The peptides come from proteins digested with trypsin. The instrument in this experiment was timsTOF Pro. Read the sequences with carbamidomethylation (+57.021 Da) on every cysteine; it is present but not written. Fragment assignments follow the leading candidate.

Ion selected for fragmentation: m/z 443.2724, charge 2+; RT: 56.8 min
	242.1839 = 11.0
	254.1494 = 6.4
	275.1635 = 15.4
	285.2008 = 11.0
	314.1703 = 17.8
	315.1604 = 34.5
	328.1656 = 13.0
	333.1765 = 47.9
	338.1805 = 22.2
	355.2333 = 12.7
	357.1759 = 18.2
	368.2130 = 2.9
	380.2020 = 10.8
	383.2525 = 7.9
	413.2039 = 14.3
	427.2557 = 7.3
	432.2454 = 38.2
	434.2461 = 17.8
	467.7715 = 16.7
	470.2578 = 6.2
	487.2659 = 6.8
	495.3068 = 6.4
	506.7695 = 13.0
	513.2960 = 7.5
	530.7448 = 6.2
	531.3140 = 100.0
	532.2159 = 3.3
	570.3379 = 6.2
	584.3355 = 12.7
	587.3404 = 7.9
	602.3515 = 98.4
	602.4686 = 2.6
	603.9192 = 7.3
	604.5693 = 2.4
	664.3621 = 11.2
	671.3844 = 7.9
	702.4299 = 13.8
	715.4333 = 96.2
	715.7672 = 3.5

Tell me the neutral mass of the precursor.
The m/z less the proton mass (1.00728), all multiplied by 2, is 884.530 Da.

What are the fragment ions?
y3 333.1765, b4 355.2333, y4 432.2454, y5 531.3140, y6-18 584.3355, y6 602.3515, y7 715.4333

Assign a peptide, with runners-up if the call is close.
  GILAVVEGK, 0.99